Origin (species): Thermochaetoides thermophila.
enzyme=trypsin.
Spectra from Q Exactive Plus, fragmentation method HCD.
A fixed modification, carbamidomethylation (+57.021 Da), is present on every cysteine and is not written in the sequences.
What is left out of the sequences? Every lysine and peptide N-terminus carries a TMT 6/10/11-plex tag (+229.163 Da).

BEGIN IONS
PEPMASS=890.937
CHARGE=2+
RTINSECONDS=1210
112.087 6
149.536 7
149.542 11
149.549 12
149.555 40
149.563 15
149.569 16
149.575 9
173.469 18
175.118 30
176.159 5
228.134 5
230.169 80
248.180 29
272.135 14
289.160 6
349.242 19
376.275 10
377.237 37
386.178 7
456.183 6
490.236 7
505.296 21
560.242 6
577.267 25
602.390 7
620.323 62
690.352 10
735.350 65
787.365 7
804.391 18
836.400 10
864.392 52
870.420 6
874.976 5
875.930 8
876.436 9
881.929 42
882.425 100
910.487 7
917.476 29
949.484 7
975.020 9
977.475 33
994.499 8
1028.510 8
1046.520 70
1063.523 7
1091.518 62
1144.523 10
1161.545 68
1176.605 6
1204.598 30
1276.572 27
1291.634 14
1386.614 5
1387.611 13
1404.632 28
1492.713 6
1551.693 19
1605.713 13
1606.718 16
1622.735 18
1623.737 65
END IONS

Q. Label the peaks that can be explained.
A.
m/z 175.118: y1
m/z 289.160: y2
m/z 490.236: y4
m/z 577.267: y5
m/z 690.352: y6
m/z 804.391: y7
m/z 917.476: y8
m/z 1046.520: y9
m/z 1161.545: y10
m/z 1276.572: y11
m/z 1404.632: y12
m/z 377.237: b1
m/z 505.296: b2
m/z 620.323: b3
m/z 735.350: b4
m/z 864.392: b5
m/z 977.475: b6
m/z 1091.518: b7
m/z 1204.598: b8
m/z 1291.634: b9
m/z 1492.713: b11
m/z 272.135: y2-17
m/z 386.178: y3-17
m/z 560.242: y5-17
m/z 787.365: y7-17
m/z 1028.510: y9-18
m/z 1144.523: y10-17
m/z 1386.614: y12-18
m/z 1387.611: y12-17
m/z 349.242: a1
m/z 836.400: a5
m/z 949.484: a6
m/z 1063.523: a7
m/z 1176.605: a8
m/z 881.929: precursor-18^2
m/z 882.425: precursor-17^2
m/z 228.134: int. LN
m/z 112.087: immonium R-17
m/z 230.169: whole tag

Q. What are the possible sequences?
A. {"FQDDELNISSNNR": 0.99}

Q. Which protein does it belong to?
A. Putative transporter protein (CTHT_0004540, G0RXW6, Chaetomium thermophilum), residues 21 to 33.